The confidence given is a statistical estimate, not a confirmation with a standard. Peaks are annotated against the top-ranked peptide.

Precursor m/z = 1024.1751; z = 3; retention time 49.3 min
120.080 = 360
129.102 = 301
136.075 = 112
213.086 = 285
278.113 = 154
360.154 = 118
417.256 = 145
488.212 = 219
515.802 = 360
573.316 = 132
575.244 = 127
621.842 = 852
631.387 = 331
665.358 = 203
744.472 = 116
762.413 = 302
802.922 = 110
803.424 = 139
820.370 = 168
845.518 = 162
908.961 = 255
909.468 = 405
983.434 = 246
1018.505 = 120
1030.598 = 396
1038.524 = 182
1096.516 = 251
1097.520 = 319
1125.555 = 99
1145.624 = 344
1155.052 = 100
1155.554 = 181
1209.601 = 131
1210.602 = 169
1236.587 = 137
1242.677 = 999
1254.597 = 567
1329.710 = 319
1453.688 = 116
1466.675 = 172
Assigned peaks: imm F 120.080, y1-H2O+ 129.102, int PD 213.086, int PDF 360.154, y3+ 417.256, int PDFQ 488.212, y9++ 515.802, y10++ 573.316, int PDFQS 575.244, y11++ 621.842, y5+ 631.387, y12++ 665.358, y6+ 744.472, b7+ 762.413, y14++ 802.922, y14++ M+1 803.424, y7+ 845.518, y16++ 908.961, y16++ M+1 909.468, precursor-NH3+++ 1018.505, y9+ 1030.598, b9+ 1038.524, b10+ 1125.555, y10+ 1145.624, y20++ 1155.052, y20++ M+1 1155.554, b11-H2O+ 1236.587, y11+ 1242.677, b11+ 1254.597, y12+ 1329.710, b26-H2O++ 1453.688, b13+ 1466.675
Possible sequences:
1. KATTFNVFESQ[Deamidated]PDFQSPN[Deamidated]GQTITINRK, probability 99%
PTMs: deamidation on Q11 and deamidation on N18; Formula: C135H208N36O46; Theoretical neutral mass: 3069.5043 Da

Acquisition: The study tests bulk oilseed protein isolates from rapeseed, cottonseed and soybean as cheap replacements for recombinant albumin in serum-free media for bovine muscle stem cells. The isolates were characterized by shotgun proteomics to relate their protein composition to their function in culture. Alkaline extraction (pH 12.5), acid precipitation (pH 4.5), resolubilization at pH 7.2, 3 kDa ultrafiltration; DTT/IAA, S-trap trypsin digestion; nanoLC C18 100-min gradient, Orbitrap Exploris 480 DDA. Sample details: organism: Brassica napus; material: rapeseed protein isolate; extract: alkaline extraction, acid precipitation, soluble at pH 7.2, ultrafiltration 3 kDa. The protein sample was treated with trypsin for digestion. Fragmentation by HCD; spectra measured on Orbitrap Exploris 480.